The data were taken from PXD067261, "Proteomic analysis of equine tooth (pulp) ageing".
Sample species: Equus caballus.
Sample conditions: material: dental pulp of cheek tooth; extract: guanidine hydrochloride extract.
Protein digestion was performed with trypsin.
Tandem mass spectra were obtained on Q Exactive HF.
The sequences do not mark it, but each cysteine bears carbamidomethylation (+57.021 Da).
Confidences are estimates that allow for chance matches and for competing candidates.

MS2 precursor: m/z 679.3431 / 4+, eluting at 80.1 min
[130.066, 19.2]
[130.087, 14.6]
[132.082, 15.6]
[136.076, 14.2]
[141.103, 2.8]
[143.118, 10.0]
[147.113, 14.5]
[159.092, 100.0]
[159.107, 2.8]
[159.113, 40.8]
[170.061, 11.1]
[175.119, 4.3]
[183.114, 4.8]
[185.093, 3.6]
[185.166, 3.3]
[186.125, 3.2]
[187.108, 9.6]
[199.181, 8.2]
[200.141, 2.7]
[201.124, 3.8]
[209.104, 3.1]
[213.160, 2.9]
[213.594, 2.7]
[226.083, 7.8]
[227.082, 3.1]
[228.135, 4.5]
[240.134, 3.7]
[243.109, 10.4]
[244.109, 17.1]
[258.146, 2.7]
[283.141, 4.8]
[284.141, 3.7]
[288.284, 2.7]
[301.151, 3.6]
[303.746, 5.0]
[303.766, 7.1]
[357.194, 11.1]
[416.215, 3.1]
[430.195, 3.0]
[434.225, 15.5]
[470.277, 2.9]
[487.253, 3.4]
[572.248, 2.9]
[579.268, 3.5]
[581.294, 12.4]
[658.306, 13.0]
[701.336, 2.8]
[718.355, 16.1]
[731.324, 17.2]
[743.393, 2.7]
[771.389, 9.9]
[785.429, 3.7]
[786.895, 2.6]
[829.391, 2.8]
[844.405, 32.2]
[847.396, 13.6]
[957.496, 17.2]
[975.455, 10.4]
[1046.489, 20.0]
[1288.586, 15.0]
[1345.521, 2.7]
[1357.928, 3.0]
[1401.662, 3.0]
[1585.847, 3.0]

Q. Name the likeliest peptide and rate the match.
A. SVDGKEDLIWGLLNQAQEHFGTEK (secure)

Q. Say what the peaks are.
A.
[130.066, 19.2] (y2-NH3++)
[130.087, 14.6] (y1-NH3)
[132.082, 15.6] (unassigned)
[136.076, 14.2] (unassigned)
[141.103, 2.8] (unassigned)
[143.118, 10.0] (unassigned)
[147.113, 14.5] (y1)
[159.092, 100.0] (imm(W))
[159.107, 2.8] (unassigned)
[159.113, 40.8] (a2)
[170.061, 11.1] (unassigned)
[175.119, 4.3] (unassigned)
[183.114, 4.8] (unassigned)
[185.093, 3.6] (unassigned)
[185.166, 3.3] (unassigned)
[186.125, 3.2] (internal GK)
[187.108, 9.6] (b2)
[199.181, 8.2] (unassigned)
[200.141, 2.7] (internal LN-CO)
[201.124, 3.8] (unassigned)
[209.104, 3.1] (y4-NH3++)
[213.160, 2.9] (unassigned)
[213.594, 2.7] (unassigned)
[226.083, 7.8] (unassigned)
[227.082, 3.1] (unassigned)
[228.135, 4.5] (internal LN)
[240.134, 3.7] (unassigned)
[243.109, 10.4] (internal NQ)
[244.109, 17.1] (internal WG)
[258.146, 2.7] (y2-H2O)
[283.141, 4.8] (y7+++)
[284.141, 3.7] (unassigned)
[288.284, 2.7] (unassigned)
[301.151, 3.6] (internal DGK)
[303.746, 5.0] (unassigned)
[303.766, 7.1] (unassigned)
[357.194, 11.1] (internal IWG)
[416.215, 3.1] (y4-H2O)
[430.195, 3.0] (internal DGKE)
[434.225, 15.5] (y4)
[470.277, 2.9] (internal LIWG)
[487.253, 3.4] (b5)
[572.248, 2.9] (unassigned)
[579.268, 3.5] (y10-NH3++)
[581.294, 12.4] (y5)
[658.306, 13.0] (unassigned)
[701.336, 2.8] (y12++)
[718.355, 16.1] (y6)
[731.324, 17.2] (b7)
[743.393, 2.7] (unassigned)
[771.389, 9.9] (unassigned)
[785.429, 3.7] (unassigned)
[786.895, 2.6] (unassigned)
[829.391, 2.8] (y7-H2O)
[844.405, 32.2] (b8)
[847.396, 13.6] (y7)
[957.496, 17.2] (b9)
[975.455, 10.4] (y8)
[1046.489, 20.0] (y9)
[1288.586, 15.0] (y11)
[1345.521, 2.7] (unassigned)
[1357.928, 3.0] (unassigned)
[1401.662, 3.0] (y12)
[1585.847, 3.0] (unassigned)

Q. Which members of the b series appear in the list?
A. b2, b5, b7, b8 and b9.

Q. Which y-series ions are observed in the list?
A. y1, y4, y5, y6, y7, y8, y9, y11 and y12.